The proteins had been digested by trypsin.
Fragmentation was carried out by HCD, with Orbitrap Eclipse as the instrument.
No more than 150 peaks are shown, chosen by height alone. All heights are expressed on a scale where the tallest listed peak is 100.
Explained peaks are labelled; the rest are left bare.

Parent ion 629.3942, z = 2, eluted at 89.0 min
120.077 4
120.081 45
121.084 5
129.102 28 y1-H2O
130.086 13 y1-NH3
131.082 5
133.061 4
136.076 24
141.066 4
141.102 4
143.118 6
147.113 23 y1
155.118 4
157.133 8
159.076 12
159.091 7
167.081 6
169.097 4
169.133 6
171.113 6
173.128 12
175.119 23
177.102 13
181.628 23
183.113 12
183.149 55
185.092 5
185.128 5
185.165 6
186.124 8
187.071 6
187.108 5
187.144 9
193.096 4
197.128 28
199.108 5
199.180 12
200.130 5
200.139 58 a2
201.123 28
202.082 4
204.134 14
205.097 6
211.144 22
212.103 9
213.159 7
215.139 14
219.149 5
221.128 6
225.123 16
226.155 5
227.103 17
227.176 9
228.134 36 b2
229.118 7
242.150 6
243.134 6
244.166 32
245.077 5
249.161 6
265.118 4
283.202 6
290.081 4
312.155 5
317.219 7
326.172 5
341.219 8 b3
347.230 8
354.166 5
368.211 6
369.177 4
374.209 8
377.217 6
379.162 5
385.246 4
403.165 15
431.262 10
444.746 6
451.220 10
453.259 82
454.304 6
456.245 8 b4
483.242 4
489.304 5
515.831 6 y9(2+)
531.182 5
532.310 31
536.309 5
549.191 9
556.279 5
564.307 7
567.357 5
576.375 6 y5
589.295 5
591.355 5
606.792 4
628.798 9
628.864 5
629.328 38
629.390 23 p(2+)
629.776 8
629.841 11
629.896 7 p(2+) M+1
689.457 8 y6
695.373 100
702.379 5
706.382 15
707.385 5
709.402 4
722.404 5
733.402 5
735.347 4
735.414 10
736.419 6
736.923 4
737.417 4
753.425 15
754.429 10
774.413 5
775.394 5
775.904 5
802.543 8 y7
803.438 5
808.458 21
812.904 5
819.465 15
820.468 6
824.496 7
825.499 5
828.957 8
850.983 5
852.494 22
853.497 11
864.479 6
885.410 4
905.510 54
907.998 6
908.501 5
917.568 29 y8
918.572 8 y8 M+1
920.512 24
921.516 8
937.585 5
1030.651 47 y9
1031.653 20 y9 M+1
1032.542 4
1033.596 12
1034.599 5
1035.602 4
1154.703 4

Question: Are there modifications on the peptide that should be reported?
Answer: None.

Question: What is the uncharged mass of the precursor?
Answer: 1256.774 Da = 2 × (m/z − 1.00728).

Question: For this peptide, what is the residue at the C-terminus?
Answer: Lysine [K].

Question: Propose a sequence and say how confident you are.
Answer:
* NILDIITSLKK (very high)

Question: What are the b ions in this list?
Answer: b2, b3 and b4.

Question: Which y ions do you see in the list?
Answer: y1, y5, y6, y7, y8 and y9.

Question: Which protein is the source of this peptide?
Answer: Beta-hexosaminidase (LOC100766960, A0A9J7FHE6), residues 371 to 381 (shared; other genes: 4).